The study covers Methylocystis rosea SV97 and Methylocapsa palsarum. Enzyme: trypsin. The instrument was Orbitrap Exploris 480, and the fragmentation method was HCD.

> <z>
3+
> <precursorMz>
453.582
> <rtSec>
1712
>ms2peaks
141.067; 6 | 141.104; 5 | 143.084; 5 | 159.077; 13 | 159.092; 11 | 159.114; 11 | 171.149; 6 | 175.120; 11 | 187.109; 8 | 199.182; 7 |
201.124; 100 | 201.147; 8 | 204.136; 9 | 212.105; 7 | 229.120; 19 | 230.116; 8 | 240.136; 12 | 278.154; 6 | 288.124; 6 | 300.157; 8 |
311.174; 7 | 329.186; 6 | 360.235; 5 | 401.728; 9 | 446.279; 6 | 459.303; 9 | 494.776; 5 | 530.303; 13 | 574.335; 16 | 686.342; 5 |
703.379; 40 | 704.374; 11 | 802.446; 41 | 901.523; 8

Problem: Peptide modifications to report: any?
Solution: Affirmative: carbamidomethylation on K11.

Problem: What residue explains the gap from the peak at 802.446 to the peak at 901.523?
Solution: The match is valine (V): gap 99.077, residue mass 99.068.

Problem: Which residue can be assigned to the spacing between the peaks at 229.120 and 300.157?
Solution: Gap of 71.037 observed, consistent with residue mass 71.037 for alanine (A).

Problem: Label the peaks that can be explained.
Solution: 175.120: y1; 360.235: y2; 459.303: y3; 574.335: y4; 703.379: y5; 802.446: y6; 401.728: y6^2; 901.523: y7; 494.776: y8^2; 530.303: y9^2; 229.120: b2; 300.157: b3; 686.342: y5-NH3; 201.124: a2; 141.067: internal-AS-H2O; 143.084: internal-AA; 159.077: internal-AS; 159.114: internal-SV-CO; 187.109: internal-SV; 212.105: internal-AAS-H2O; 230.116: internal-AAS; 329.186: internal-AASV

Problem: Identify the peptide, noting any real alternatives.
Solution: {"DLAASVVEDVK(+57.02)R": "probable"}

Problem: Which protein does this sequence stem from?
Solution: Carbonic anhydrase (SAMN05444581_10523, A0A1I3Y7A1, Methylocapsa palsarum), residues 150 to 161.

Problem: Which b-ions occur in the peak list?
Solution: b2 and b3.

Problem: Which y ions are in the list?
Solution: y1, y2, y3, y4, y5, y6, y7, y8 and y9.

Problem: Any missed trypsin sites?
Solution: None.